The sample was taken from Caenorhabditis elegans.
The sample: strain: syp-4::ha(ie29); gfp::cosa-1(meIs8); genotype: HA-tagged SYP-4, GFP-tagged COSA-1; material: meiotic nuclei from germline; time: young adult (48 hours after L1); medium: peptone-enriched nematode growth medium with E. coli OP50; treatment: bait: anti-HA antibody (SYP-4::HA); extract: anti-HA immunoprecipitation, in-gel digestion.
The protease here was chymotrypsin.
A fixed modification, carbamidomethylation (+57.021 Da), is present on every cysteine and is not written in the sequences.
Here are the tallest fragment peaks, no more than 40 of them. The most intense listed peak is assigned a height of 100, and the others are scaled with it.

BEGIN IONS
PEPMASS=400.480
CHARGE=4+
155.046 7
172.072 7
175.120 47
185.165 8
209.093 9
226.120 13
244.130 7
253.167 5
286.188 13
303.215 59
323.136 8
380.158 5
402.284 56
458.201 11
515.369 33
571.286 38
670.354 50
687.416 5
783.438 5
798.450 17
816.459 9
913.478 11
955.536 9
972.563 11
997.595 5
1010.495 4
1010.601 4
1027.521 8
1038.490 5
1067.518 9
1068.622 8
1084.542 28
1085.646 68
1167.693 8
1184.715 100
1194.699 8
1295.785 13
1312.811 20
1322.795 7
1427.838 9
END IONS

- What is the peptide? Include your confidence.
  GNDKVIREGDIVKR
Chance of being right: 99%
Other possibilities: none

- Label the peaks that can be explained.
  155.046: b2-NH3; 172.072: b2; 175.120: y1; 244.130: internal DK; 286.188: y2-NH3; 303.215: y2; 402.284: y3; 458.201: internal REGD; 515.369: y4; 687.416: y6; 798.450: y7-H2O; 816.459: y7; 955.536: y8-NH3; 972.563: y8; 1067.518: b10-NH3; 1068.622: y9-NH3; 1084.542: b10; 1085.646: y9; 1167.693: y10-NH3; 1184.715: y10; 1295.785: y11-NH3; 1312.811: y11; 1427.838: y12

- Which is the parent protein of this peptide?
  ATP synthase subunit alpha, mitochondrial (atp-1, Q9XXK1), residues 105 to 118.